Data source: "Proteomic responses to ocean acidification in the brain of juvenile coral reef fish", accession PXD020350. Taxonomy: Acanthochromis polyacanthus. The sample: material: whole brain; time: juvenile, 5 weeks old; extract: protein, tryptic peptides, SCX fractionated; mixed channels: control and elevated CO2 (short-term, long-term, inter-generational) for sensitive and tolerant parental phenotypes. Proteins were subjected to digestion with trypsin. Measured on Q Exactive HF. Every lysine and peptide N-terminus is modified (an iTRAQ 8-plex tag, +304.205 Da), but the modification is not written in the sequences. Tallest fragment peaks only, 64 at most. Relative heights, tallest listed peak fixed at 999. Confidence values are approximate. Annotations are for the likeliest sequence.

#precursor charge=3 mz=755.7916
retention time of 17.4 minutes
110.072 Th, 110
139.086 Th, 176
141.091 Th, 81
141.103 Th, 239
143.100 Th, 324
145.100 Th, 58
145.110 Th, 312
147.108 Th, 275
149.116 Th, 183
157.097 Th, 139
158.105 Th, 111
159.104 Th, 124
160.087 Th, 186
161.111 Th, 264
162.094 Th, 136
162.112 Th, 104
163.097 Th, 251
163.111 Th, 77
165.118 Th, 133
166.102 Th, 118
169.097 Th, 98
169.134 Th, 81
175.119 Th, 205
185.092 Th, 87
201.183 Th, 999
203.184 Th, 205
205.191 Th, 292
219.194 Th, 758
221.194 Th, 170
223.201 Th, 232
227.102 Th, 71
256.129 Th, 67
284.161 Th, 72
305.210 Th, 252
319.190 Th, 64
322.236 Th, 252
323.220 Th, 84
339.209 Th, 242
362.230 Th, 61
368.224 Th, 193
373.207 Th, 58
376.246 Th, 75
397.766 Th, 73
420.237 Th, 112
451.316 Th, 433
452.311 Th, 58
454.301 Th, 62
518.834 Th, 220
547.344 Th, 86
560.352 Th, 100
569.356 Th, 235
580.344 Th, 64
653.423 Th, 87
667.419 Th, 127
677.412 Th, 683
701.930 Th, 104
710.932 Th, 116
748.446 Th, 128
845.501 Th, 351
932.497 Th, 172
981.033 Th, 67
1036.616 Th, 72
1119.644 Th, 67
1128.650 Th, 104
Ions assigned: 451.316 (y1 +K); 677.412 (y3 +PE); 339.209 (y3²⁺); 748.446 (y4 +A); 845.501 (y5 +P); 1128.650 (y8 +PVS); 362.230 (b1 +G); 397.766 (b2²⁺ +K); 518.834 (b4²⁺ +LE); 569.356 (b5²⁺ +T); 667.419 (b7²⁺ +PV); 710.932 (b8²⁺ +S); 560.352 (b5-H2O²⁺); 701.930 (b8-H2O²⁺); 256.129 (int(SPA)); 284.161 (int(PVS)); 305.210 (whole tag)
Ranking: {"GKLETPVSPAPEK": "99%"}
Mods: only the fixed ones | Theoretical neutral mass: 2264.3508 Da | Precursor error: +1.0 ppm | Matched intensity: 29% | Bonds covered: 9 of 12 | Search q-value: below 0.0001